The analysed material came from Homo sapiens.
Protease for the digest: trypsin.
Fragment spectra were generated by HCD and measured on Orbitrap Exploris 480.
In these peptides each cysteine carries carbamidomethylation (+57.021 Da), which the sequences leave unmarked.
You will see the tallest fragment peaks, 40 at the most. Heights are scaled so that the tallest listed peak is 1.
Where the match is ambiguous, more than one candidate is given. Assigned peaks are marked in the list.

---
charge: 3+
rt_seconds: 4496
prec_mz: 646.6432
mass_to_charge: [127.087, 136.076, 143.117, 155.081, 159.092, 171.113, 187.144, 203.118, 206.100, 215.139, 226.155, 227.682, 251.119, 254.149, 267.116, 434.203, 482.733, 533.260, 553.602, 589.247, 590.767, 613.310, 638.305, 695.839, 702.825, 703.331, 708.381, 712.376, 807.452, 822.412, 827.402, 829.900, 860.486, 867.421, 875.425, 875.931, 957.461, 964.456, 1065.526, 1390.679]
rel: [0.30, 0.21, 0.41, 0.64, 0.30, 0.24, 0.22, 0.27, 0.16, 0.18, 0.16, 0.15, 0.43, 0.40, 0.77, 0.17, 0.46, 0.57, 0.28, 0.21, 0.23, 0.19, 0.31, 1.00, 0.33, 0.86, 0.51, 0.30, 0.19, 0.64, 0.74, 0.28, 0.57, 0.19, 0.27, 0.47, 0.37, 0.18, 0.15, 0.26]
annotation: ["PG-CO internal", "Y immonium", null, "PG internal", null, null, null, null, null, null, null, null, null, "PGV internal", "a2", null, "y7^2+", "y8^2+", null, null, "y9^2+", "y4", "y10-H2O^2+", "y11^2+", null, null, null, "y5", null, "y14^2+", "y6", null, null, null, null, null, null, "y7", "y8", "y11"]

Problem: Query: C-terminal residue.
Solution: Arginine, R.

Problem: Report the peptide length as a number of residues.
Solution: 16 amino acid residues.

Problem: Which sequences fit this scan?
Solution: M[Oxidation]FPGVPLDTHDVFQYR [very high, 99%]

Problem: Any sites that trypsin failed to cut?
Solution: No.

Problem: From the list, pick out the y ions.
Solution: y4, y5, y6, y7, y8, y9, y11 and y14.

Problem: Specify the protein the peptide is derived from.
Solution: Matrix metalloproteinase-9 (MMP9, P14780), residues 653 to 668.

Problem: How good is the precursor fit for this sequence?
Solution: Calc. m/z 646.6453, error -3.3 ppm.